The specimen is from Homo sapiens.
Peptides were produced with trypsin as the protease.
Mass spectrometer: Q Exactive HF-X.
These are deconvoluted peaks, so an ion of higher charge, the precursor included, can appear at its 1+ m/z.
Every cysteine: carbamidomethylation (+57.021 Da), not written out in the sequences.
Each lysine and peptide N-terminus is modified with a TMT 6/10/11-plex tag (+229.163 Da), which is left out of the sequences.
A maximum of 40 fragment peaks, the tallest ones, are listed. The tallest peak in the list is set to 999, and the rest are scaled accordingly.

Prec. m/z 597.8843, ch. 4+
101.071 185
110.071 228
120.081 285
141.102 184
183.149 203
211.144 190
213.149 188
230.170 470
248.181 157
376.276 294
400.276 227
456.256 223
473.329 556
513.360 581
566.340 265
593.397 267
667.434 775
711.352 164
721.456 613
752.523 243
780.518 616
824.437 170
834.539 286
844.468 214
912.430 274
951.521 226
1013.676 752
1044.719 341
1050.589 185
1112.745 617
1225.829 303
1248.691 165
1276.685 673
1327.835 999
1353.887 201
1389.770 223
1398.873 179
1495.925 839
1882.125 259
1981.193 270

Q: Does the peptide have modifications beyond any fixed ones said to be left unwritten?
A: No, none to report.

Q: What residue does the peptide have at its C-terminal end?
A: K, lysine.

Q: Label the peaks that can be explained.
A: 376.28 y1, 473.33 y2, 1044.72 y5, 1327.84 y8, 1398.87 y9, 1495.93 y10, 400.28 b2, 513.36 b3, 667.43 b5, 780.52 b6, 752.52 a6, 230.17 cleaved tag

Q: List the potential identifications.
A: GLLPGLLPAPADKLTPK, 0.99